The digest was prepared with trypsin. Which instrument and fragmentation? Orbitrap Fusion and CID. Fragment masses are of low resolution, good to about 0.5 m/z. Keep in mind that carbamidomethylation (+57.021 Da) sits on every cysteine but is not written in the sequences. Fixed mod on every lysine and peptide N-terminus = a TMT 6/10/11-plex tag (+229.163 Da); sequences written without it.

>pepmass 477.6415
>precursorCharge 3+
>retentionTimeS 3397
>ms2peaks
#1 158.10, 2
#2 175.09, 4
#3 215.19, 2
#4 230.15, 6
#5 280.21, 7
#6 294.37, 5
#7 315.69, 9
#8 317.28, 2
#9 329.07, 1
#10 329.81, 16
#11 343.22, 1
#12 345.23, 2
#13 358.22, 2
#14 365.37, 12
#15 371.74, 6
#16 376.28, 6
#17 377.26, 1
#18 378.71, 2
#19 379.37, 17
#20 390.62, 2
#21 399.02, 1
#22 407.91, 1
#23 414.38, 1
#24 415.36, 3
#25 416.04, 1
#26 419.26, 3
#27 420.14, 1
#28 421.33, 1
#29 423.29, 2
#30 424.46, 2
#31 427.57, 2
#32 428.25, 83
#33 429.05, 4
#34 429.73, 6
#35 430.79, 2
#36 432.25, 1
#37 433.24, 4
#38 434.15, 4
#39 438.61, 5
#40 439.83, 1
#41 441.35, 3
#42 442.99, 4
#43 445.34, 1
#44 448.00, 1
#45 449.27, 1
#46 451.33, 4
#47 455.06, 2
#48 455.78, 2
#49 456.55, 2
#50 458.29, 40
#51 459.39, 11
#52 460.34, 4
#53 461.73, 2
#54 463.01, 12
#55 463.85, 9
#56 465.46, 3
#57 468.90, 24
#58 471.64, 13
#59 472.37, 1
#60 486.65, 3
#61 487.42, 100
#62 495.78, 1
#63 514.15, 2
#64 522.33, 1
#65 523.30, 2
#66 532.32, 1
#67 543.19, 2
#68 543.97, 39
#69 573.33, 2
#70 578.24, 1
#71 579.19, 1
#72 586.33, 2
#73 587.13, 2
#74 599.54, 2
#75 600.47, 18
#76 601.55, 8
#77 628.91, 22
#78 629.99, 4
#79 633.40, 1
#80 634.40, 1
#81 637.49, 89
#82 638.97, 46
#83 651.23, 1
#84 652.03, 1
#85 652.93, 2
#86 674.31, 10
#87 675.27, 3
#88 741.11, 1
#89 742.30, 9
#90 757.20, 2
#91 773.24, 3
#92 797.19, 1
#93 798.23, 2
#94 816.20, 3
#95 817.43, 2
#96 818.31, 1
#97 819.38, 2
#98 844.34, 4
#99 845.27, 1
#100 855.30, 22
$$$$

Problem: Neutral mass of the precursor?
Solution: That works out to 1429.903 Da: (m/z − 1.00728) × 3.

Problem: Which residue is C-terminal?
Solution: R = arginine.

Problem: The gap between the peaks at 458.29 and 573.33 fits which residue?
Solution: A gap of 115.04 fits aspartate (D), residue mass 115.03.

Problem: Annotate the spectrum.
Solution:
- 158.10: y1-NH3
- 175.09: y1
- 329.81: b2^2
- 379.37: b3^2
- 458.29: y4
- 459.39: y4 M+1
- 471.64: precursor-H2O^3
- 487.42: b5^2
- 543.97: b6^2
- 573.33: y5
- 600.47: b7^2
- 628.91: b8^2
- 674.31: y6
- 675.27: y6 M+1
- 844.34: y8
- 845.27: y8 M+1

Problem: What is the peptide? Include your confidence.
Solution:
1) KAVTDLLGR (prob. 0.99)

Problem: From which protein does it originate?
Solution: Actin nucleation-promoting factor WASL (WASL, O00401), residues 132 to 140.

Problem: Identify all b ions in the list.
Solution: b2, b3, b5, b6, b7 and b8.

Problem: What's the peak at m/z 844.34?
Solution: You are looking at y8 at m/z 844.34, which corresponds to the last 8 residues (AVTDLLGR), charge 1+.

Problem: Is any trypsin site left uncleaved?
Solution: Total missed: 1 (after K1).